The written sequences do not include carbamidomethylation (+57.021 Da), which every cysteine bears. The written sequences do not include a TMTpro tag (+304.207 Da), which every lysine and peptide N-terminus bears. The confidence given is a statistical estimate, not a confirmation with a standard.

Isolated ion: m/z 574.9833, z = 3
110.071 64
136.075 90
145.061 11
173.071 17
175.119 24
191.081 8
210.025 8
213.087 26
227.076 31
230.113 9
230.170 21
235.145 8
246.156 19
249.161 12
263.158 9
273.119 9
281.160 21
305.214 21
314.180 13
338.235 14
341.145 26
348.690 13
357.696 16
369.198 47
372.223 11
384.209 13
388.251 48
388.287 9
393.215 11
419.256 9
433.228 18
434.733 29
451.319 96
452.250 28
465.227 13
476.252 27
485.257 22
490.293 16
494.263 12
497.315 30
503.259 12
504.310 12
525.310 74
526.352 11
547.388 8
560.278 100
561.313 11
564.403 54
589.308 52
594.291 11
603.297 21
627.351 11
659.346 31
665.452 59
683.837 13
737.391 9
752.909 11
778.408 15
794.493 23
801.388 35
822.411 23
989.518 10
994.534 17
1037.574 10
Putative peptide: M[+15.9949]HPDQETLK, probability 0.99
Mods: oxidation on M1
Molecular formula: C62[13C]14H125N15[15N]4O23S
Intensity explained: 37%
Bonds covered: 8 of 8
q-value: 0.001
Precursor neutral mass: 1721.928 Da
Fragment matches:
110.071 64 = H immonium
136.075 90 = none
145.061 11 = none
173.071 17 = none
175.119 24 = none
191.081 8 = none
210.025 8 = none
213.087 26 = none
227.076 31 = none
230.113 9 = none
230.170 21 = none
235.145 8 = none
246.156 19 = none
249.161 12 = none
263.158 9 = none
273.119 9 = none
281.160 21 = none
305.214 21 = cleaved tag
314.180 13 = none
338.235 14 = none
341.145 26 = int. PDQ
348.690 13 = none
357.696 16 = none
369.198 47 = none
372.223 11 = none
384.209 13 = none
388.251 48 = none
388.287 9 = none
393.215 11 = none
419.256 9 = none
433.228 18 = none
434.733 29 = none
451.319 96 = y1
452.250 28 = b1
465.227 13 = b5^2+
476.252 27 = none
485.257 22 = none
490.293 16 = none
494.263 12 = none
497.315 30 = none
503.259 12 = none
504.310 12 = none
525.310 74 = b2-CH4SO
526.352 11 = none
547.388 8 = none
560.278 100 = none
561.313 11 = a2
564.403 54 = y2
589.308 52 = b2
594.291 11 = none
603.297 21 = none
627.351 11 = none
659.346 31 = none
665.452 59 = y3
683.837 13 = none
737.391 9 = b4-CH4SO
752.909 11 = none
778.408 15 = none
794.493 23 = y4
801.388 35 = b4
822.411 23 = none
989.518 10 = none
994.534 17 = none
1037.574 10 = y6

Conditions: Digestion enzyme: trypsin. Instrument: Orbitrap Exploris 480. Processing: isotope clusters collapsed and converted to charge 1; other peaks left as measured.